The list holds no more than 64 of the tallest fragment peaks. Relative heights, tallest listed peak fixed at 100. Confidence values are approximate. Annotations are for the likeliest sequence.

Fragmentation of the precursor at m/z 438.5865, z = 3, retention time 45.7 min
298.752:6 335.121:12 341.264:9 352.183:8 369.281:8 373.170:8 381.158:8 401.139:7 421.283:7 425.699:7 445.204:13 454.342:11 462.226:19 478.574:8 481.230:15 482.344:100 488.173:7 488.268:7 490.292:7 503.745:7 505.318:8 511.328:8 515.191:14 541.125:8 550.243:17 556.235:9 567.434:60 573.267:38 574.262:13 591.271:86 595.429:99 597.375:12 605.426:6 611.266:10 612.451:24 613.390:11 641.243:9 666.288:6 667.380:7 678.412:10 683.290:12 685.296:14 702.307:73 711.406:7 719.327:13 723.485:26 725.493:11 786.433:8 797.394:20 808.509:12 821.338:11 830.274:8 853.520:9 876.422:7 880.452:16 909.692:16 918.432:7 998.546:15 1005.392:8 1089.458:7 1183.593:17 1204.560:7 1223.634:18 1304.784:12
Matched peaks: 462.226 y4, 591.271 y5 +E, 719.327 y6 +Q, 482.344 b4, 595.429 b5 +L, 723.485 b6 +Q, 445.204 y4-NH3, 573.267 y5-H2O, 702.307 y6-NH3, 341.264 a3, 567.434 a5
Possible sequences:
#1 LRVLLQEEGTR | fairly confident, 90%
Modified residues: none
Chemical formula: C56H100N18O18
Theoretical neutral mass: 1312.7463 Da
Error: -6.6 ppm
Backbone bonds with an ion: 4 of 10
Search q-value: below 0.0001
Organism: Homo sapiens
Observed mass: 1312.738 Da
Residues the ladder does not order: L1-L4, E8-R11

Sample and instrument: Origin (species): Homo sapiens. The study examines protein persulfidation and total proteome changes in esophageal epithelium across healthy squamous, reflux-exposed (GERD) and metaplastic (Barrett's esophagus) tissue from patients. Experimental models altering hydrogen sulfide levels are also used. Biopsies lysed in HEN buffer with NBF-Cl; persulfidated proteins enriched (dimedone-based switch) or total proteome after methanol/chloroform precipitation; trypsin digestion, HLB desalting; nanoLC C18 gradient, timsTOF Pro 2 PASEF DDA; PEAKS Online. Sample details: material: esophageal biopsy. Proteins were proteolysed with trypsin. Instrument for these spectra: timsTOF Pro 2.